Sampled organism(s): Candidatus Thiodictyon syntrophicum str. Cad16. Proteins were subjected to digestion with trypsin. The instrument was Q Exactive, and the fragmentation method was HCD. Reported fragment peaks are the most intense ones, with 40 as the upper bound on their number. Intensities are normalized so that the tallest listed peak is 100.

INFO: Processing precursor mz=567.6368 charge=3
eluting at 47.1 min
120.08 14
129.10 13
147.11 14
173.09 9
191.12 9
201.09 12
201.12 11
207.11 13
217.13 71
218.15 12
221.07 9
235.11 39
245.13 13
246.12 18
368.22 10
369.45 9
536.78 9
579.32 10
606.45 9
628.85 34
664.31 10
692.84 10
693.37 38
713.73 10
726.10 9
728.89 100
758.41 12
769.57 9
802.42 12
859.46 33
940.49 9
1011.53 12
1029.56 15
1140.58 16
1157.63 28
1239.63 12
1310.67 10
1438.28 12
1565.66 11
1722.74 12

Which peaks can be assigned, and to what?
120.08 F immonium | 129.10 y1-18 | 147.11 y1 | 173.09 int. AE-28 | 201.09 int. AE | 201.12 y2-17 | 217.13 a2 | 218.15 y2 | 245.13 b2 | 579.32 y10(2+) | 628.85 y11(2+) | 692.84 b12(2+) | 693.37 y12(2+) | 728.89 y13(2+) | 802.42 y14(2+) | 1029.56 y9 | 1157.63 y10

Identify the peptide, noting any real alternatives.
{"PFAEVQEQLRGEVAK": "very strong, 99%"}

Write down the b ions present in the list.
b2 and b12.